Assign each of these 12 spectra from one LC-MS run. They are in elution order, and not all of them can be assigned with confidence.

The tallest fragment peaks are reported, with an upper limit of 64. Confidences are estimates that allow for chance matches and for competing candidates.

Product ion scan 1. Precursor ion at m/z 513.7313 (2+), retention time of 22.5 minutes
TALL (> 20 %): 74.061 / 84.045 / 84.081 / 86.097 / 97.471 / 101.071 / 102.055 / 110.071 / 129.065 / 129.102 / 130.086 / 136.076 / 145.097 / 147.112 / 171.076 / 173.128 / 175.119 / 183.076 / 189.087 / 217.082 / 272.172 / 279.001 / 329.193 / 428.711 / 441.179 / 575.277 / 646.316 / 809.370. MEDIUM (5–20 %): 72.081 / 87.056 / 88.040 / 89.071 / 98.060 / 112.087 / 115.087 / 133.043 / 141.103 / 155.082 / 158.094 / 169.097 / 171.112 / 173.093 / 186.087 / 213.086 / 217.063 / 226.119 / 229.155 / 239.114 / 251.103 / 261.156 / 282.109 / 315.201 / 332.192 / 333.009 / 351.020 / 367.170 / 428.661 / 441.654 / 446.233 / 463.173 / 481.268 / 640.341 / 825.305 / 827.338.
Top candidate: TDYAENANK isolated at M+1
Conf.: 99%
Share of listed intensity explained: 43% | Measured neutral mass: 1025.448 Da (M+1 peak) | Stretches of unproven order: T1-D2
Fragment assignments: 74.06 is a1, 84.05 is imm E-H2O, 84.08 is imm K-NH3, 87.06 is imm N, 88.04 is imm D, 102.06 is imm E, 129.10 is y1-H2O, 130.09 is y1-NH3, 136.08 is imm Y, 147.11 is y1, 189.09 is a2, 217.08 is b2, 261.16 is y2, 332.19 is y3, 446.23 is y4, 575.28 is y5, 646.32 is y6, 809.37 is y7

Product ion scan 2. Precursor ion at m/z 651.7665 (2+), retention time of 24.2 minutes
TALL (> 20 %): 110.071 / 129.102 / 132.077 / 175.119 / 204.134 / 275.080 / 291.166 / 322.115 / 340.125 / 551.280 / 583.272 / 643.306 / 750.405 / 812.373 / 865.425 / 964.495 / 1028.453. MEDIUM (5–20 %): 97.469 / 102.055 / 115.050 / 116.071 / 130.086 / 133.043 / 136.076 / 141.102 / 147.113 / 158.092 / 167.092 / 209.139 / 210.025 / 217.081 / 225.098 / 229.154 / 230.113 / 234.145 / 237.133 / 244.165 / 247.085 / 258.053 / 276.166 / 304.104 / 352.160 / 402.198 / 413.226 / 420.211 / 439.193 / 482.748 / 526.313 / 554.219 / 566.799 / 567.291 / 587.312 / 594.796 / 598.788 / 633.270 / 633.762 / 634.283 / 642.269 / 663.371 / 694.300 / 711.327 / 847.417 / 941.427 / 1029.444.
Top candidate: NC(cam)SETQYE(cam)SK
Conf.: 70%
Alternatives: none of these - 30%
Measured neutral mass: 1301.518 Da
Fragment assignments: 102.06 is imm E, 129.10 is y1-H2O, 130.09 is y1-NH3, 133.04 is imm C(cam), 136.08 is imm Y, 147.11 is y1, 234.15 is y2, 247.09 is a2, 258.05 is b2-NH3, 275.08 is b2, 402.20 is y3-H2O, 420.21 is y3, 583.27 is y4, 694.30 is y5-NH3, 711.33 is y5, 812.37 is y6, 941.43 is y7, 1028.45 is y8

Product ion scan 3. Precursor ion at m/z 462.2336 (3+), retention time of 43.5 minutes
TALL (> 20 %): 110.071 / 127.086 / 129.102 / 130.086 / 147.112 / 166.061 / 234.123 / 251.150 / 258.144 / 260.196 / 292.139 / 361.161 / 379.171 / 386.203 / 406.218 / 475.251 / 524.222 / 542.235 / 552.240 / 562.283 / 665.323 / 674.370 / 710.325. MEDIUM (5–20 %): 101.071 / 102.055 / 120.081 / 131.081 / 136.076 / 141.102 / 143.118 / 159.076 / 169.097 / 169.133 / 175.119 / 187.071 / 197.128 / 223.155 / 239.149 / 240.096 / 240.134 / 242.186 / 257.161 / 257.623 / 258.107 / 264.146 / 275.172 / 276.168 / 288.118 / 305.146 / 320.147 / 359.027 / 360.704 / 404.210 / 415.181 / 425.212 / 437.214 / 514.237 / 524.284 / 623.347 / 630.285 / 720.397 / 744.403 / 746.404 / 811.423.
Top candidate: (cam)-PHSYPALSAEQK
Conf.: 65%
Alternatives: PH(cam)SYPALSAEQK - 10%; none of these - 25%
The fragments leave the site open.
Measured neutral mass: 1383.679 Da
Fragment assignments, assuming the first: 101.07 is imm Q, 102.06 is imm E, 110.07 is imm H, 127.09 is a1, 129.10 is y1-H2O, 130.09 is y1-NH3, 131.08 is SA-CO internal, 136.08 is imm Y, 141.10 is PA-CO internal, 147.11 is y1, 159.08 is SA internal, 169.10 is PA internal, 240.10 is EQ-H2O internal, 257.16 is y2-H2O, 258.11 is EQ internal, 258.14 is y2-NH3, 264.15 is a2, 275.17 is y2, 288.12 is SAE internal, 292.14 is b2, 320.15 is b5²⁺, 361.16 is b3-H2O, 379.17 is b3, 386.20 is y3-H2O, 404.21 is y3, 475.25 is y4, 514.24 is a4, 524.22 is b4-H2O, 542.24 is b4, 562.28 is y5, 710.33 is b6, 746.40 is y7

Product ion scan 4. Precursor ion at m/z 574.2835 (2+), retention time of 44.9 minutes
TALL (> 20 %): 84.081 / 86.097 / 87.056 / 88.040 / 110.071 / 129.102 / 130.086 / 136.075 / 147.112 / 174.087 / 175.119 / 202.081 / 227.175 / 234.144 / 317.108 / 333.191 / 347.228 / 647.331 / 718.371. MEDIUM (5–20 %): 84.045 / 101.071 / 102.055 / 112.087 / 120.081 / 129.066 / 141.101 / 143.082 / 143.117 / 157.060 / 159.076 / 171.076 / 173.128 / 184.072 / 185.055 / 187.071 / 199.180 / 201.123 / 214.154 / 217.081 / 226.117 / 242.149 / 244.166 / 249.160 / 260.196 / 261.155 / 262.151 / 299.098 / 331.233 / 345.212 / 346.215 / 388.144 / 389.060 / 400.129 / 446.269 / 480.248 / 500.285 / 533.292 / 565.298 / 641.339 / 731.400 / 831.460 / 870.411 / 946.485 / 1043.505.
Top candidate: NSDLANSDALK
Conf.: 99%
Share of listed intensity explained: 46% | Measured neutral mass: 1146.552 Da | Stretches of unproven order: N1-S2, S7-D8
Fragment assignments: 84.08 is imm K-NH3, 86.10 is imm L/I, 87.06 is a1, 88.04 is imm D, 129.10 is y1-H2O, 130.09 is y1-NH3, 147.11 is y1, 174.09 is a2, 184.07 is b2-H2O, 185.06 is b2-NH3, 202.08 is b2, 260.20 is y2, 299.10 is b3-H2O, 317.11 is b3, 331.23 is y3, 388.14 is ANSD internal, 533.29 is y5, 647.33 is y6, 718.37 is y7, 831.46 is y8, 946.49 is y9

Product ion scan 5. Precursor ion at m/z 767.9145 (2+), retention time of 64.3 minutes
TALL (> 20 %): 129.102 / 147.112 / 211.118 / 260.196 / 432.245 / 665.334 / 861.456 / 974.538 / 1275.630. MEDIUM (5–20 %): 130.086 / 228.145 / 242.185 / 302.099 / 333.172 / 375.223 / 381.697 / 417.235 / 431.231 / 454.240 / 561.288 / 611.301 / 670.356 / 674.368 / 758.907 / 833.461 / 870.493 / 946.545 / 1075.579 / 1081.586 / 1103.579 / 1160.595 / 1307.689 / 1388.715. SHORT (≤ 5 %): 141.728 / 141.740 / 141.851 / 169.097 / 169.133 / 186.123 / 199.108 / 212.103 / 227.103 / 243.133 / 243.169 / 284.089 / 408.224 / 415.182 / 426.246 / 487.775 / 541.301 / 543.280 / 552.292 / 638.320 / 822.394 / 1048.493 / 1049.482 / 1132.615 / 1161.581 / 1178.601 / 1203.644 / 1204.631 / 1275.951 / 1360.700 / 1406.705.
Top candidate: ARPEPNPVIEGDLK
Conf.: 99%
Share of listed intensity explained: 90% | Measured neutral mass: 1533.814 Da | Stretches of unproven order: A1-R2, P3-E4, P5-N6
Fragment assignments: 129.10 is y1-H2O, 130.09 is y1-NH3, 147.11 is y1, 199.11 is PE-CO internal, 211.12 is b2-NH3, 212.10 is PN internal, 227.10 is PE internal, 228.15 is b2, 242.19 is y2-H2O, 243.13 is IE internal, 243.17 is y2-NH3, 260.20 is y2, 284.09 is EGD-H2O internal, 302.10 is EGD internal, 375.22 is y3, 381.70 is b7²⁺, 408.22 is PNPV internal, 415.18 is IEGD internal, 426.25 is a4, 431.23 is b8²⁺, 432.25 is y4, 454.24 is b4, 487.78 is b9²⁺, 541.30 is y10²⁺, 543.28 is y5-H2O, 552.29 is b10²⁺, 561.29 is y5, 611.30 is PVIEGD internal, 638.32 is b12²⁺, 665.33 is b6, 674.37 is y6, 758.91 is prec-H2O²⁺, 833.46 is a8, 861.46 is b8, 870.49 is y8, 946.55 is a9, 974.54 is b9, 1081.59 is y10, 1103.58 is b10, 1132.62 is a11, 1160.60 is b11, 1275.63 is b12, 1307.69 is y12, 1388.72 is b13

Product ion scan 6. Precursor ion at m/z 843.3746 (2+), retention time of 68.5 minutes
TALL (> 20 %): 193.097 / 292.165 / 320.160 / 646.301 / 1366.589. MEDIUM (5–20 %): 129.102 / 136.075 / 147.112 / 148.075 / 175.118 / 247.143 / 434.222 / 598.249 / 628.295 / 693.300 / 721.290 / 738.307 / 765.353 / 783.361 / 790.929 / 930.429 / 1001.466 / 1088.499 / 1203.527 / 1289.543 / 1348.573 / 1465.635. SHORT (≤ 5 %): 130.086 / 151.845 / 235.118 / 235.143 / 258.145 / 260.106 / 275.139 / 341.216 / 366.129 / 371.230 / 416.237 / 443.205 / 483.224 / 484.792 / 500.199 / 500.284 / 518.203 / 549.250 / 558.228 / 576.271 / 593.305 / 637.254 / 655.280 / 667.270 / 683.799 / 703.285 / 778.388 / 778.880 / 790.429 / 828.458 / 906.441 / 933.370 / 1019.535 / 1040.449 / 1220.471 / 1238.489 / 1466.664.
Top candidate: (cam)-YVYDSAFHPDTGEK
Conf.: 70%
Alternatives: none of these - 30%
Measured neutral mass: 1684.735 Da
Fragment assignments: 129.10 is y1-H2O, 130.09 is y1-NH3, 136.08 is imm Y, 147.11 is y1, 193.10 is a1, 235.12 is HP internal, 258.15 is y2-H2O, 292.17 is a2, 320.16 is b2, 366.13 is YDS internal, 434.22 is y4, 443.21 is SAFH internal, 483.22 is b3, 500.20 is PDTGE internal, 549.25 is y5, 598.25 is b4, 628.30 is y6-H2O, 646.30 is y6, 667.27 is b5-H2O, 683.80 is y12²⁺, 738.31 is b6-H2O, 765.35 is y7-H2O, 783.36 is y7, 930.43 is y8, 1001.47 is y9, 1040.45 is b8, 1088.50 is y10, 1203.53 is y11, 1348.57 is y12-H2O, 1366.59 is y12

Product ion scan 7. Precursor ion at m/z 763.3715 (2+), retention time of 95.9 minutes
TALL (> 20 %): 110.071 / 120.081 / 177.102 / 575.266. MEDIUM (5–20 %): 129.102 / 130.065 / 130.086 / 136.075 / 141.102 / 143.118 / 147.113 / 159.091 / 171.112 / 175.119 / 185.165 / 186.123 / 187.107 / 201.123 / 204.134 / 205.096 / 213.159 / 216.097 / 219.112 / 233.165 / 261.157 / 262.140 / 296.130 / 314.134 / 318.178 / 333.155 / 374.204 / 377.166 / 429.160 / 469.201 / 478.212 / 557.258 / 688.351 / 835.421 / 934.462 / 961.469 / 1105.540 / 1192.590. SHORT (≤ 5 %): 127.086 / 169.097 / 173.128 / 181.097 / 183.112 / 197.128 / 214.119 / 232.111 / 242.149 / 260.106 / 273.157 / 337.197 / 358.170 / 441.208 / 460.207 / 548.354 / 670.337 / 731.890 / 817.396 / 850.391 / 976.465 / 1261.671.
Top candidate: GFQSGNVFLPTDDK isolated at M+1
Conf.: 99%
Share of listed intensity explained: 60% | Measured neutral mass: 1524.728 Da (M+1 peak) | Stretches of unproven order: G1-F2, S4-V7
Fragment assignments: 120.08 is imm F, 129.10 is y1-H2O, 130.09 is y1-NH3, 147.11 is y1, 177.10 is a2, 186.12 is NV-CO internal, 205.10 is b2, 214.12 is NV internal, 216.10 is QS internal, 233.17 is FL-CO internal, 261.16 is FL internal, 262.14 is y2, 314.13 is PTD internal, 333.16 is b3, 358.17 is SGNV internal, 377.17 is y3, 429.16 is PTDD internal, 460.21 is y4-H2O, 478.21 is y4, 557.26 is y5-H2O, 575.27 is y5, 670.34 is y6-H2O, 688.35 is y6, 835.42 is y7, 1192.59 is y11

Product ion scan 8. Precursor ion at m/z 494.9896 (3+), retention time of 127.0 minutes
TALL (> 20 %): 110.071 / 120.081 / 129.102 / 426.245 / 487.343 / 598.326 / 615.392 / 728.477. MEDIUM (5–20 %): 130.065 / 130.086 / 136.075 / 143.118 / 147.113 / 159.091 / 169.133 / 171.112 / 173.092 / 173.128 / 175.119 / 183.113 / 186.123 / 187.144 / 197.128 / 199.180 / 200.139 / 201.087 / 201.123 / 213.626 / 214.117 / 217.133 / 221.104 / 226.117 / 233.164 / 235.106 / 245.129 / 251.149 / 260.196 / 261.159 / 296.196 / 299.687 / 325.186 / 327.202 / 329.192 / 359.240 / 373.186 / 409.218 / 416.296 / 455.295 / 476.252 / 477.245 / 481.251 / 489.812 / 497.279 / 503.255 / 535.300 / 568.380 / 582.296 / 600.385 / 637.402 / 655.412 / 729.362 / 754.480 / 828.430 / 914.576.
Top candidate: KNVLISVLQAIRK isolated at M+1
Conf.: 99%
Share of listed intensity explained: 28% | Measured neutral mass: 1481.947 Da (M+1 peak) | Stretches of unproven order: K1-L4, Q9-A10, I11-R12
Fragment assignments: 129.10 is y1-H2O, 130.09 is y1-NH3, 147.11 is y1, 200.14 is y3-NH3²⁺, 226.12 is b2-NH3, 299.69 is y5-NH3²⁺, 325.19 is b3-NH3, 327.20 is NVL internal, 416.30 is y3, 455.30 is b4, 568.38 is b5, 615.39 is y5, 637.40 is b6-H2O, 655.41 is b6, 728.48 is y6, 754.48 is b7, 914.58 is y8

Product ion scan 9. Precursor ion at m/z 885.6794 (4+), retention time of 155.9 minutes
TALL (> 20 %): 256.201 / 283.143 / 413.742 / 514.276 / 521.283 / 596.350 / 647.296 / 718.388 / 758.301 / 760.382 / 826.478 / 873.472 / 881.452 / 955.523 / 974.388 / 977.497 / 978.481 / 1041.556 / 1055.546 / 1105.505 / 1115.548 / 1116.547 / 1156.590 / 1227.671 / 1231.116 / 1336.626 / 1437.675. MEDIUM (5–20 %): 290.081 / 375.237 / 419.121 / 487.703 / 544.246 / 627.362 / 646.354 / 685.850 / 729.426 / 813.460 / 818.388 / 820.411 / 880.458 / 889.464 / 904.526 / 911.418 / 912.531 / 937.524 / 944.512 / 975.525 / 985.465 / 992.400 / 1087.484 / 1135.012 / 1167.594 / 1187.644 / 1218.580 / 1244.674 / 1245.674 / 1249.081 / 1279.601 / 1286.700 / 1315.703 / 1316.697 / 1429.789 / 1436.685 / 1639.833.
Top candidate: C(cam)EEAGC(cam)GGLLRPHVVWFGENLDPAILEEVDR isolated at M+2
Conf.: 90%
Share of listed intensity explained: 24% | Measured neutral mass: 3538.688 Da (M+2 peak) | Stretches of unproven order: C1-E2, A4-V15, F17-N20, E27-R31
Fragment assignments: 290.08 is b2, 419.12 is b3, 521.28 is y9²⁺, 647.30 is y5, 760.38 is y6, 818.39 is b15²⁺, 873.47 is y7, 911.42 is b16²⁺, 944.51 is y8, 1041.56 is y9, 1135.01 is b20²⁺, 1156.59 is y10, 1249.08 is b22²⁺, 1437.68 is b26-NH3²⁺

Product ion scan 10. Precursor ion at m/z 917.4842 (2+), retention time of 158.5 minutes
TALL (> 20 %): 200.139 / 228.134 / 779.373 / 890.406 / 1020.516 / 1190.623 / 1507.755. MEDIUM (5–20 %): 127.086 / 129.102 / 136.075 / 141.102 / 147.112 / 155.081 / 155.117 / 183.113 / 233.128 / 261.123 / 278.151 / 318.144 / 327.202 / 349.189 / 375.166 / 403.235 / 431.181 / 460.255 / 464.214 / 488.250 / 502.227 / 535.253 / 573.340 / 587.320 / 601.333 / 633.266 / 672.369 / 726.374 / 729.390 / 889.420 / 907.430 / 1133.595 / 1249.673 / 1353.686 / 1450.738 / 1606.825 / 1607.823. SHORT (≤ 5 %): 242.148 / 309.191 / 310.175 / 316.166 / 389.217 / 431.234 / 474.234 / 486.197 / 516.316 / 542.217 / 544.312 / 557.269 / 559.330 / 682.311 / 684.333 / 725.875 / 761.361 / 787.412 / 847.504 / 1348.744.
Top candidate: NIVGPYGILQPFADAMK
Conf.: 99%
Share of listed intensity explained: 78% | Measured neutral mass: 1832.954 Da | Stretches of unproven order: N1-I2, P11-F12
Fragment assignments: 127.09 is GP-CO internal, 129.10 is y1-H2O, 136.08 is imm Y, 147.11 is y1, 155.08 is GP internal, 200.14 is a2, 228.13 is b2, 242.15 is LQ internal, 261.12 is y2-NH3, 278.15 is y2, 309.19 is b3-H2O, 310.18 is b3-NH3, 316.17 is PFA internal, 318.14 is GPY internal, 327.20 is b3, 349.19 is y3, 375.17 is GPYG internal, 464.21 is y4, 502.23 is PFADA internal, 535.25 is y5, 544.31 is PYGIL internal, 633.27 is PFADAM internal, 672.37 is PYGILQ internal, 684.33 is b7-NH3, 725.88 is y13²⁺, 726.37 is y13²⁺ iso1, 761.36 is y7-H2O, 779.37 is y7, 889.42 is y8-H2O, 890.41 is y8-NH3, 907.43 is y8, 1020.52 is y9, 1133.60 is y10, 1190.62 is y11, 1353.69 is y12, 1450.74 is y13, 1507.76 is y14, 1606.83 is y15, 1607.82 is y15 iso1

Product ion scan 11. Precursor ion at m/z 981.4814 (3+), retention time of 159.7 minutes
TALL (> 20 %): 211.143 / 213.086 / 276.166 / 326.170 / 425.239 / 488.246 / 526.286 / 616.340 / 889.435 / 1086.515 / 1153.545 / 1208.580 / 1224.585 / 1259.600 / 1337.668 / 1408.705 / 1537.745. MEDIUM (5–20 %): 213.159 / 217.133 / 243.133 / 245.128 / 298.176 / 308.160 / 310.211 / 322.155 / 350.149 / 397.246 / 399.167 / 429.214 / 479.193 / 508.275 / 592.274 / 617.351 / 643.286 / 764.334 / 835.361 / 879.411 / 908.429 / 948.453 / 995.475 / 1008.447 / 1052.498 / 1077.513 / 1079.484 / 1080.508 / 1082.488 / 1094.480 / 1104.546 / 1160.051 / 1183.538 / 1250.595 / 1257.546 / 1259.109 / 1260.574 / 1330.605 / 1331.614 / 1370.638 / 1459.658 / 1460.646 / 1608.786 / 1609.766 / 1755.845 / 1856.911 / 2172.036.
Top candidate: DPLVTPFPSMTFAEALATYGTDKPDTR isolated at M+1
Conf.: 99%
Share of listed intensity explained: 76% | Measured neutral mass: 2941.422 Da (M+1 peak) | Stretches of unproven order: D1-P2, P8-M10, G20-D22, P24-D25, T26-R27
Fragment assignments: 211.14 is PL internal, 213.09 is b2, 213.16 is LV internal, 217.13 is PF-CO internal, 245.13 is PF internal, 276.17 is y2, 298.18 is a3, 308.16 is b3-H2O, 310.21 is PLV internal, 326.17 is b3, 397.25 is a4, 425.24 is b4, 429.21 is PFPS internal, 488.25 is y4, 508.28 is b5-H2O, 526.29 is b5, 616.34 is y5, 889.44 is y8, 1052.50 is y9, 1077.51 is y20-H2O²⁺, 1086.52 is y20²⁺, 1153.55 is y10, 1160.05 is y21²⁺, 1208.58 is y22²⁺, 1224.59 is y11, 1250.60 is y23-NH3²⁺, 1259.11 is y23²⁺, 1259.60 is y23²⁺ iso1, 1337.67 is y12, 1408.71 is y13, 1537.75 is y14, 1608.79 is y15, 1755.85 is y16, 1856.91 is y17, 2172.04 is y20

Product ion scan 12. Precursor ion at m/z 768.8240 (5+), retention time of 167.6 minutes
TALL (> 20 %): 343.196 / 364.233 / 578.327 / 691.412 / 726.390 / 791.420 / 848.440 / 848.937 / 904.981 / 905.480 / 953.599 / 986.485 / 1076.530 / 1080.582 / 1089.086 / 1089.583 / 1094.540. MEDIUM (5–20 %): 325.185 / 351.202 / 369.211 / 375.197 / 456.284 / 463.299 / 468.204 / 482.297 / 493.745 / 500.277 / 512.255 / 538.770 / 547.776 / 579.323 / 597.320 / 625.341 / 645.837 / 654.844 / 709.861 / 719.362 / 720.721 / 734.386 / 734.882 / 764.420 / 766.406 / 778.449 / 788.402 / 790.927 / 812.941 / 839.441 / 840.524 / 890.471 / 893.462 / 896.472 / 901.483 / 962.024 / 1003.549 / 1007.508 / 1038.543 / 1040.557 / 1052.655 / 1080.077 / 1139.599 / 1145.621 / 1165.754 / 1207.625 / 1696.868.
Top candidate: LHIVDLSNNSLTQILPGTLIN(deam)LTNLTHLYLHNNK isolated at M+2
Conf.: 40%
Alternatives: LHIVDLSN(deam)NSLTQILPGTLINLTNLTHLYLHNNK isolated at M+2 - 35%; LHIVDLSNNSLTQILPGTLINLTN(deam)LTHLYLHNNK isolated at M+2 - 5%; LHIVDLSNN(deam)SLTQILPGTLINLTNLTHLYLHNNK isolated at M+2 - 5%
Measured neutral mass: 3839.084 Da (M+2 peak)
Fragment assignments, assuming the first: 325.19 is LTQ-H2O internal, 343.20 is LTQ internal, 364.23 is b3, 369.21 is LPGT internal, 375.20 is y3, 463.30 is b4, 482.30 is PGTLI internal, 512.26 is y4, 538.77 is b10-NH3²⁺, 578.33 is b5, 597.32 is PGTLIN(deam) internal, 625.34 is y5, 645.84 is b12-NH3²⁺, 691.41 is b6, 709.86 is b13-NH3²⁺, 726.39 is y19³⁺, 734.39 is y12²⁺, 734.88 is y12²⁺ iso1, 766.41 is b14-NH3²⁺, 778.45 is b7, 788.40 is y6, 790.93 is y13²⁺, 839.44 is y14-H2O²⁺, 848.44 is y14²⁺, 848.94 is y14²⁺ iso1, 896.47 is y15-NH3²⁺, 901.48 is y7, 904.98 is y15²⁺, 905.48 is y15²⁺ iso1, 1038.54 is y8, 1040.56 is y18²⁺, 1076.53 is b10-NH3, 1080.08 is y19-H2O²⁺, 1080.58 is y19-H2O²⁺ iso1, 1089.09 is y19²⁺, 1089.58 is y19²⁺ iso1, 1139.60 is y9, 1145.62 is y20²⁺

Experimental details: Sample: Mus musculus. The sample: genotype: wild type. Proteins were proteolysed with trypsin. Acquisition: HCD on Q Exactive Plus.